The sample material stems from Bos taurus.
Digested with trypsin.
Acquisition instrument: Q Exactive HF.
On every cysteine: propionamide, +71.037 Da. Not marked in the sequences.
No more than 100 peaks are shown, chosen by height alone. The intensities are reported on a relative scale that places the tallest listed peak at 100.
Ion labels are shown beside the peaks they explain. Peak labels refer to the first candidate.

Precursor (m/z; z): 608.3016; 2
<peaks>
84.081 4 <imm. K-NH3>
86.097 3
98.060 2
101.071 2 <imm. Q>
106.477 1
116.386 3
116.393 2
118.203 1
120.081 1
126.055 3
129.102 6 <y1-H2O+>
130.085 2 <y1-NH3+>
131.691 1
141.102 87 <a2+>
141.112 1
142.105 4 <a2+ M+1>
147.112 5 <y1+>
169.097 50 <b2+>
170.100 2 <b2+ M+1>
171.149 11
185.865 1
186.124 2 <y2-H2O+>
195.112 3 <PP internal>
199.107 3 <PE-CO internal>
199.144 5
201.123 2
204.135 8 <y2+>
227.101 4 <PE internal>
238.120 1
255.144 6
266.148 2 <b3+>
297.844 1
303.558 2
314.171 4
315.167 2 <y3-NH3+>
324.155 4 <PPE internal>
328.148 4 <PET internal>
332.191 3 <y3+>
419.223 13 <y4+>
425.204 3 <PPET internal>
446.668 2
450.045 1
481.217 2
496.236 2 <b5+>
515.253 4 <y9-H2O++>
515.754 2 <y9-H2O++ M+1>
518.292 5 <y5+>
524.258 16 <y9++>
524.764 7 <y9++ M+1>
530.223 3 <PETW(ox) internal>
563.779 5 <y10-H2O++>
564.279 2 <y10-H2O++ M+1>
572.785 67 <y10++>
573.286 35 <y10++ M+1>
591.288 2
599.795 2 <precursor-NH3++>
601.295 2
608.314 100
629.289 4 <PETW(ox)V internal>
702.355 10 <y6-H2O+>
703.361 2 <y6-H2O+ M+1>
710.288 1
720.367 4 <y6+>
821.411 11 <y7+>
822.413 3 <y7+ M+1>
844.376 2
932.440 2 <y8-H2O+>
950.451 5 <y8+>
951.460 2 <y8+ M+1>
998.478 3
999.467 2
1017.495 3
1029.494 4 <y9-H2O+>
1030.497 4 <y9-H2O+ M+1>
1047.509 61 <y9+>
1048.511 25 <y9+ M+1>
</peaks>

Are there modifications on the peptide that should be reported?
Yes. Present: oxidation on W6.

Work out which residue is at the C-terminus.
Lysine [K].

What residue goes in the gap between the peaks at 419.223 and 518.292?
A gap of 99.069 fits valine (V), residue mass 99.068.

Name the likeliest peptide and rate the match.
APPETW(ox)VSQGK
Confidence: 90%